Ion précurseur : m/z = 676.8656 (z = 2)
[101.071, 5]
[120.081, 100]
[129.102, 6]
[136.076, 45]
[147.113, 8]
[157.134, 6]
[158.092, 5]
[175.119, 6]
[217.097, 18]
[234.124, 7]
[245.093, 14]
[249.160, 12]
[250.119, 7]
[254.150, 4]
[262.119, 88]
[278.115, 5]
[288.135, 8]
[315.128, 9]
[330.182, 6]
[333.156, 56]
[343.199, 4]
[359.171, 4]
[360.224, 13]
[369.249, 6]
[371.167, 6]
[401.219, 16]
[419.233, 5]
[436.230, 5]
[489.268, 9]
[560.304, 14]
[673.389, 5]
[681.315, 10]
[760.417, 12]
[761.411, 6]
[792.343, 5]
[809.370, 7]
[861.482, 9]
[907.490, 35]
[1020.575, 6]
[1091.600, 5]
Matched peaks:
120.081: imm. F
129.102: y1-H2O
147.113: y1
234.124: a2
245.093: b2-NH3
262.119: b2
315.128: internal AEN
333.156: b3
343.199: y3-NH3
360.224: y3
419.233: internal AIFS
489.268: y4
560.304: y5
673.389: y6
760.417: y7
907.490: y8
1020.575: y9
Leading candidate: FNAIFSLAENVK
Certainty: more likely than not, 80%
Alternatives: FNAIFSIAENVK - less likely, 15%
The sequence fits with Ile and with Leu.

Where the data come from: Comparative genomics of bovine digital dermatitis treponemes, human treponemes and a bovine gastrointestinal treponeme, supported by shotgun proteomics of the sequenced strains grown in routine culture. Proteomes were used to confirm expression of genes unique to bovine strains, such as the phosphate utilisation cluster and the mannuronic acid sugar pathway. The peptides result from digestion with trypsin. Measurements were performed with Q Exactive as the instrument.